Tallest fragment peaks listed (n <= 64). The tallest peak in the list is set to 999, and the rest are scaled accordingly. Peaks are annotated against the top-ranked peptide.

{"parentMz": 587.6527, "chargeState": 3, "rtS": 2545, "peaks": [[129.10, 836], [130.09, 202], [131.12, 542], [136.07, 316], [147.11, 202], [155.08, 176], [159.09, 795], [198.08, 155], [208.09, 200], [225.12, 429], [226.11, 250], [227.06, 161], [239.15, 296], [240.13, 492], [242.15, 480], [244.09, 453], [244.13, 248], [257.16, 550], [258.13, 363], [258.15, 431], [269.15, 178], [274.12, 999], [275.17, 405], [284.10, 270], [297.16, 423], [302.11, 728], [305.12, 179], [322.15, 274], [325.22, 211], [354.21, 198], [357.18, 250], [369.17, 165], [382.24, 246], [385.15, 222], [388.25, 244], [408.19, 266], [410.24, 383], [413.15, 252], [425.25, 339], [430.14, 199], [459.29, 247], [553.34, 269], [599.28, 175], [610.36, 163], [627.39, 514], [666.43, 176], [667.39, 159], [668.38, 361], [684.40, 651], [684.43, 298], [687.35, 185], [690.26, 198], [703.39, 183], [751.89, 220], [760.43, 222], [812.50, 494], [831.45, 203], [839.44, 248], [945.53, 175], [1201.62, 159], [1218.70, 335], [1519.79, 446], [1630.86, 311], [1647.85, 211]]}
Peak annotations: y1-NH3 at 130.09, y1 at 147.11, b2 at 242.15, y5-NH3^2+ at 257.16, y2-NH3 at 258.15, y2 at 275.17, internal-GPAA at 297.16, internal-KGPA at 354.21, b3 at 357.18, y3 at 388.25, y4 at 459.29, y6-NH3 at 610.36, y6 at 627.39, y7 at 684.40, b12^2+ at 687.35, y13-NH3^2+ at 751.89, y8 at 812.50, y13 at 1519.79, y14 at 1647.85
Suggested sequence: IQDWYDKKGPAAIQK
Estimated probability: 99%
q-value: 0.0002
Protein match: Keratin, type I cytoskeletal 9 (KRT9, P35527)
Location: 185-199
Protein's organism: Homo sapiens
Order taken from the database: W4-K7, P10-A11

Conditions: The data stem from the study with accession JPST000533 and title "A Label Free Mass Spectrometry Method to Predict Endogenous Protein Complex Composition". Organism: Arabidopsis thaliana. Proteins were subjected to digestion with trypsin.